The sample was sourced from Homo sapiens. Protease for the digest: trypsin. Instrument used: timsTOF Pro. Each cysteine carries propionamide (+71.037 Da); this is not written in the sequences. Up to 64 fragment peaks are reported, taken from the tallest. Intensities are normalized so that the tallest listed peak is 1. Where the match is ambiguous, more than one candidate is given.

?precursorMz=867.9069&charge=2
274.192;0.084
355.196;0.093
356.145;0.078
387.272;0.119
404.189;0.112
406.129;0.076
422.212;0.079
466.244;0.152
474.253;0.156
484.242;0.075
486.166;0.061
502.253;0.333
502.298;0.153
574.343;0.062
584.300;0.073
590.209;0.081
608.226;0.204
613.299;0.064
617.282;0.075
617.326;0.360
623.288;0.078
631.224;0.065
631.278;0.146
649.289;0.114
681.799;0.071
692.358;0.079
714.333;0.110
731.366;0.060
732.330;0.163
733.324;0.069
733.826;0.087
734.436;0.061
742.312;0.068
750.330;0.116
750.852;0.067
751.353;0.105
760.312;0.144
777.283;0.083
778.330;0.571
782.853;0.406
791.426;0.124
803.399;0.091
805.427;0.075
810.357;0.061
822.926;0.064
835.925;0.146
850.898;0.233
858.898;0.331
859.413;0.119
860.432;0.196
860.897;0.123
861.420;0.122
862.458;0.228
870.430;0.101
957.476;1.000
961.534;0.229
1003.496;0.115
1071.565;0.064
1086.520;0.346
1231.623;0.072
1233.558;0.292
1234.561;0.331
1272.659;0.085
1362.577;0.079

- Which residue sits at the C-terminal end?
  R = arginine.

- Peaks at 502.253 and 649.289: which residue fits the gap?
  Observed difference: 147.036. Matching residue: methionine (M) with oxidation. Residue mass: 147.035.

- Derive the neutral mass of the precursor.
  1733.799 Da; that is (m/z − 1.00728) times 2.

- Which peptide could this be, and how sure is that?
  1. VATTEM[+15.9949]EPGWDDLVR | 99%

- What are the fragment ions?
  274.192 is y2, 387.272 is y3, 502.298 is y4, 617.326 is y5, 803.399 is y6, 860.432 is y7, 957.476 is y8, 1086.520 is y9, 1233.558 is y10, 617.282 is y10²⁺, 681.799 is y11²⁺, 732.330 is y12²⁺, 782.853 is y13²⁺, 502.253 is b5, 649.289 is b6, 778.330 is b7, 750.852 is y13-CH4SO²⁺, 355.196 is b4-H2O, 484.242 is b5-H2O, 631.278 is b6-H2O, 714.333 is b7-CH4SO, 760.312 is b7-H2O, 474.253 is a5, 750.330 is a7, 858.898 is parent-H2O²⁺, 406.129 is int EM[+15.9949]E, 751.353 is y13-CH4SO²⁺+i, 1234.561 is y10+i

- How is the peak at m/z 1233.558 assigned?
  What appears at m/z 1233.558 is y10, namely the last 10 residues (MEPGWDDLVR), charge 1+.

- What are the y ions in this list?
  y2, y3, y4, y5, y6, y7, y8, y9, y10, y11, y12 and y13.

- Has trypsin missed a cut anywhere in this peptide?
  No site was missed.

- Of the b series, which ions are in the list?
  b5, b6 and b7.